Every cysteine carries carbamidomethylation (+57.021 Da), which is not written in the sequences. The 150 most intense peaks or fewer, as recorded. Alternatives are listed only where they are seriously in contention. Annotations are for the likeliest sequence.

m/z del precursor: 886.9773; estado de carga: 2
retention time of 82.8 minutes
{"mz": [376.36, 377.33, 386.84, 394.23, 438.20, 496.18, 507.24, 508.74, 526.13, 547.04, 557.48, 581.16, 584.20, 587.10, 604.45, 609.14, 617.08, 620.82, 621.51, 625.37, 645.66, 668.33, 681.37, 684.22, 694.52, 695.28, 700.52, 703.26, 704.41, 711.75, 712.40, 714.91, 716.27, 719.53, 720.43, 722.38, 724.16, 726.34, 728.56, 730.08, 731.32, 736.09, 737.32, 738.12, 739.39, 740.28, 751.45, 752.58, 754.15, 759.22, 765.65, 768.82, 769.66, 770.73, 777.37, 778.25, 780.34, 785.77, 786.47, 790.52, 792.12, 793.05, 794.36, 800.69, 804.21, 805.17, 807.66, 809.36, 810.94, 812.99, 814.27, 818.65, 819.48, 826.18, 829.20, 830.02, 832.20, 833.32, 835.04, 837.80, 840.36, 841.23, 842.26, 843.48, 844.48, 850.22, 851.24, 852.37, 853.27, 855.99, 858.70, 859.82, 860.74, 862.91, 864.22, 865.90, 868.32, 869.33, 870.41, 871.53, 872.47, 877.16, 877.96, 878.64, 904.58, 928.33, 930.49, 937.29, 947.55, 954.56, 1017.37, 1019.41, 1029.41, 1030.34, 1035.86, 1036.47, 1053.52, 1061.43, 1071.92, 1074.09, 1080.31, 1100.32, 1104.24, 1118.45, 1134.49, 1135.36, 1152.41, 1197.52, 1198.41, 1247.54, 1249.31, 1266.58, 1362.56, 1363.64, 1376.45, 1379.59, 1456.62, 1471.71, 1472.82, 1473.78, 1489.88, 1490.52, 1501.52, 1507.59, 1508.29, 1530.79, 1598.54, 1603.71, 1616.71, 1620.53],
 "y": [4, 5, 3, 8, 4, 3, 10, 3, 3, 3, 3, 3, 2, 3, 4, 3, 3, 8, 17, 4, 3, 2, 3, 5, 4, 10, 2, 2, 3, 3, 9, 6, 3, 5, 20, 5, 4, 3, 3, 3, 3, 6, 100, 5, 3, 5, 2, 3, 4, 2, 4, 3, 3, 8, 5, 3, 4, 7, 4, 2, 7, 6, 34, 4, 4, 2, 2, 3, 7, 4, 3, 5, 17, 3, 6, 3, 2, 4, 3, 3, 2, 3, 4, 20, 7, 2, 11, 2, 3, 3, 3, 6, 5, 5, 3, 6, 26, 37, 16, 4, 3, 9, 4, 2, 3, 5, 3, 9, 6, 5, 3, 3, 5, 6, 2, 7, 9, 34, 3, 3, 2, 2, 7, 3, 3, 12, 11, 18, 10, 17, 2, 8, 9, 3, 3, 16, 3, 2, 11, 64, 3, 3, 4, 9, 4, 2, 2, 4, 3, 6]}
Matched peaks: 394.23: y3 +QIK(+6.02), 507.24: y4 +L, 621.51: y5 +N, 720.43: y6 +V, 819.48: y7 +V, 947.55: y8 +Q, 1061.43: y9 +N, 1247.54: y10 +W, 1473.78: y12 +PE, 737.32: y12^2+, 794.36: y13^2+ +N, 526.13: b5, 712.40: b6 +W, 1053.52: b9 +NQV, 1152.41: b10 +V, 1266.58: b11 +N, 1379.59: b12 +L, 1507.59: b13 +Q, 695.28: b6-17, 809.36: b7-17, 937.29: b8-17, 1036.47: b9-17, 1134.49: b10-18, 1135.36: b10-17, 1362.56: b12-17, 1603.71: b14-17, 684.22: a6, 1363.64: b12-17 isotope
Peptide call: NANPEWNQVVNLQIK(+6.02), 0.99
Modifications: a heavy SILAC label on K15
Formula: C72[13C]6H123N23O24
Calculated monoisotopic mass: 1771.9313 Da
Bonds covered: 11 of 14
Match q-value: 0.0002
From protein: Myoferlin (Myof, Q69ZN7)
Protein positions: 416-430
Protein's organism: Mus musculus

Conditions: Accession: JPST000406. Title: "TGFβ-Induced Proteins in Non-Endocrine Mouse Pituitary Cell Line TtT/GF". The origin of the sample is Mus musculus. Sample details: strain: TtT/GF; material: cultured cells; silac mix: vehicle (light) and SB431542 TGFβ receptor I inhibitor (heavy); fraction: fraction 9. The peptides come from proteins digested with trypsin. Data acquired on LTQ Orbitrap. Expect fragment mass errors of up to 0.5 m/z.